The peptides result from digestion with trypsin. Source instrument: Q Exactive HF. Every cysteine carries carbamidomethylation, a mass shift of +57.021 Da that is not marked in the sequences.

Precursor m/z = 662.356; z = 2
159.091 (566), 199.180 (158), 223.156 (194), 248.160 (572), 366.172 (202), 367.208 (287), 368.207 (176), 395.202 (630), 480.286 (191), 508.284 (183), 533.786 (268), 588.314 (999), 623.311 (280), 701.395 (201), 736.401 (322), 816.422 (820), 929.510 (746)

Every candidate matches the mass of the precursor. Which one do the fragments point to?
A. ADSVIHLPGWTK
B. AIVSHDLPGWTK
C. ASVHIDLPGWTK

Pick C, ASVHIDLPGWTK. Tally of matched b and y ions: 5 for A, 7 for B and 10 for C.

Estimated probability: 99%
Peaks accounted for: 159.091 (imm. W); 248.160 (y2); 367.208 (a4); 395.202 (b4); 508.284 (b5); 533.786 (y9(2+)); 588.314 (y5); 623.311 (b6); 701.395 (y6); 736.401 (b7); 816.422 (y7); 929.510 (y8)